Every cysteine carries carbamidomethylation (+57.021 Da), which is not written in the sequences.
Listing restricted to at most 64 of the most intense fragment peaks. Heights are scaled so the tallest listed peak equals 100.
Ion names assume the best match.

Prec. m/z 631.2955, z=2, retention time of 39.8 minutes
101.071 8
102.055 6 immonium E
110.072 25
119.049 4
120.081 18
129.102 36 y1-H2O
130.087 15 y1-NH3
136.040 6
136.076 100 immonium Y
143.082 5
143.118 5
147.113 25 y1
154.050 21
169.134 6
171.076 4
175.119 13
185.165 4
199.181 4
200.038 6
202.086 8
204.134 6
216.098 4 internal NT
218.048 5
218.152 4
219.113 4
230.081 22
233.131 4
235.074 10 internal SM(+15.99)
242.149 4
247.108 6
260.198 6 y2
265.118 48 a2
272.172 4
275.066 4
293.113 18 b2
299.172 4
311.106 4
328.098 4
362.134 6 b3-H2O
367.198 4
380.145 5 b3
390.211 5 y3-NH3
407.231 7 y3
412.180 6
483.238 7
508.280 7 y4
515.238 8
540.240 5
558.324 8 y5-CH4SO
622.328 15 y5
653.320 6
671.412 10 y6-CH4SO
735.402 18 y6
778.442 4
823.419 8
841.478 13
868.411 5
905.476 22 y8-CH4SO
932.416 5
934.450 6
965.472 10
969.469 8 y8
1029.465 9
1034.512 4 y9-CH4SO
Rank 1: YESM(+15.99)INTM(+15.99)LK
Est. probability: 0.99
Elemental formula: C53H88N12O19S2
Theoretical neutral mass: 1260.5730 Da
Precursor error: +2.7 ppm
Explained intensity: 56%
Bond coverage: 8 of 9
Residues whose order the peaks leave open: Y1-E2

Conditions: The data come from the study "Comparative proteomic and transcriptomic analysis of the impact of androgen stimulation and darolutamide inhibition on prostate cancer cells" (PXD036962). The sample derives from Homo sapiens. Recorded for this sample: strain: VCaP; material: prostate cancer cell line. The peptides result from digestion with trypsin. The spectra come from Q Exactive Plus, and fragmentation was by HCD.